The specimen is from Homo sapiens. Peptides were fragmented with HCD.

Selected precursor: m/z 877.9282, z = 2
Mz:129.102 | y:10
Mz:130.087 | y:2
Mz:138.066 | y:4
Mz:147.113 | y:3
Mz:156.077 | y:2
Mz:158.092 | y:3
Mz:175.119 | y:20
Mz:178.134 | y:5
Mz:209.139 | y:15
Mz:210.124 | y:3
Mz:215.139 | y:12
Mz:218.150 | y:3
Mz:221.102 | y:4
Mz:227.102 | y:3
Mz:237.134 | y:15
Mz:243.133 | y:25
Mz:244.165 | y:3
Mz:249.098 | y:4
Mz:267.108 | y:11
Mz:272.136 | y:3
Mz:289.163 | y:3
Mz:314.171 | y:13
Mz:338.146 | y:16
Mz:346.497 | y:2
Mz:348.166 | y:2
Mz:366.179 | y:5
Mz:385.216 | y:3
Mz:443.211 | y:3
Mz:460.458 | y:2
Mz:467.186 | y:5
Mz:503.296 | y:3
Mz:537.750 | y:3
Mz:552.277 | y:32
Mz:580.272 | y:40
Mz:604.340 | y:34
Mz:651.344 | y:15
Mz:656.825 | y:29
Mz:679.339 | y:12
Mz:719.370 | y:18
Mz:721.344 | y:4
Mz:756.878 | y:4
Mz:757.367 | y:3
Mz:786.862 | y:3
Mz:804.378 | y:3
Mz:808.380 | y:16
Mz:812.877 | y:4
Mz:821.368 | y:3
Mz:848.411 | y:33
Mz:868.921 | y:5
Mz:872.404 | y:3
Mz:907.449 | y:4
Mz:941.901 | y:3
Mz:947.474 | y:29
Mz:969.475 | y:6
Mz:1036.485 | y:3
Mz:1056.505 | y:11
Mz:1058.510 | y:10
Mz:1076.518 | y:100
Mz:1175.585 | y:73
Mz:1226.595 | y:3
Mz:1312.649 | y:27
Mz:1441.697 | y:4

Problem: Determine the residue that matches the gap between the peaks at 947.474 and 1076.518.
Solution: Difference 129.044, in line with glutamate (E) (residue mass 129.043).

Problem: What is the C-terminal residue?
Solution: Arginine, symbol R.

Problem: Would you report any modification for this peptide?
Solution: Nope.

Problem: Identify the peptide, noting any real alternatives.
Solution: {"LEAEHVEVEDTTLNR": 0.99}

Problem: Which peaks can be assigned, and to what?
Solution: 158.09 y1-NH3 | 175.12 y1 | 209.14 internal HV-CO | 215.14 a2 | 237.13 internal HV | 243.13 b2 | 249.10 internal EH-H2O | 267.11 internal EH | 272.14 y2-NH3 | 289.16 y2 | 314.17 b3 | 338.15 internal AEH | 348.17 internal EHV-H2O | 366.18 internal EHV | 385.22 y3-NH3 | 443.21 b4 | 467.19 internal EAEH | 503.30 y4 | 552.28 a5 | 580.27 b5 | 604.34 y5 | 651.34 a6 | 656.83 y11++ | 679.34 b6 | 719.37 y6 | 721.34 y12++ | 808.38 b7 | 812.88 y14-NH3++ | 848.41 y7 | 868.92 prec-H2O++ | 907.45 b8 | 947.47 y8 | 1036.49 b9 | 1058.51 y9-H2O | 1076.52 y9 | 1175.59 y10 | 1312.65 y11 | 1441.70 y12

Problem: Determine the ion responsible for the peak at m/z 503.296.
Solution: m/z: 503.296 | Ion: y4 | Description: the last 4 residues (TLNR), charge 1+

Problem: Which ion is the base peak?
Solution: The annotation at m/z 1076.518 is y9, which stands for the last 9 residues (EVEDTTLNR), charge 1+.

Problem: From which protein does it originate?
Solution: BolA-like protein 2 (BOLA2, Q9H3K6), residues 16 to 30.

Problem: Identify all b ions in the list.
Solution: b2, b3, b4, b5, b6, b7, b8 and b9.